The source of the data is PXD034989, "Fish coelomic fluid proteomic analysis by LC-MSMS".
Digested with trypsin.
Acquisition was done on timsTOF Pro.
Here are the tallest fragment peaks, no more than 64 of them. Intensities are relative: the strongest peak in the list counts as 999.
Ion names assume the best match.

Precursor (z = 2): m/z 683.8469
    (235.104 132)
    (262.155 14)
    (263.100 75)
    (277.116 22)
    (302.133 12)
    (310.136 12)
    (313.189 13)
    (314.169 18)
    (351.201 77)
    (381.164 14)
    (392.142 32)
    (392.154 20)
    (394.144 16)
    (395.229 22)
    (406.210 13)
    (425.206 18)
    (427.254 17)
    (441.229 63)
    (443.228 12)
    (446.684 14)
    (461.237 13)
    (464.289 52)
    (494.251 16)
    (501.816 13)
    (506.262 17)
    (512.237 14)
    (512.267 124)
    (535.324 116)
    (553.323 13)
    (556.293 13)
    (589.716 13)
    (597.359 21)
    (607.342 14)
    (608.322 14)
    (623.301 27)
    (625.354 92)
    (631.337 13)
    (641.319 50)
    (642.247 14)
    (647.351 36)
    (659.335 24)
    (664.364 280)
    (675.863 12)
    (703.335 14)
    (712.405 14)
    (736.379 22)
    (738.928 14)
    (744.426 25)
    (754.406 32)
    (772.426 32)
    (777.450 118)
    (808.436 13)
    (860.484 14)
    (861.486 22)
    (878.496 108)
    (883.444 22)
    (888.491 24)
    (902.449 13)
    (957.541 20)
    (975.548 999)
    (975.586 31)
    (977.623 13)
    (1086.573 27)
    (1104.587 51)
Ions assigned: {"351.201": "y3 +FGK", "464.289": "y4 +L", "535.324": "y5 +A", "664.364": "y6 +E", "777.450": "y7 +I", "878.496": "y8 +T", "975.548": "y9 +P", "1104.587": "y10 +E", "263.100": "b2 +DF", "392.142": "b3 +E", "703.335": "b6 +PTI", "647.351": "y6-NH3", "860.484": "y8-H2O", "861.486": "y8-NH3", "957.541": "y9-H2O", "1086.573": "y10-H2O", "235.104": "a2", "277.116": "internal-FE", "314.169": "internal-IEA", "427.254": "internal-IEAL", "441.229": "internal-EPTI", "461.237": "internal-EALF", "512.267": "internal-PTIEA", "625.354": "internal-PTIEAL"}
Putative IDs: {"DFEPTIEALFGK": "99%"}
Modifications: none; Molecular formula: C64H95N13O20; Monoisotopic mass: 1365.6816 Da; Bond coverage: 8 of 11; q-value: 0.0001; Neutral mass: 1365.679 Da; Order not shown by the fragments: D1-F2, F10-K12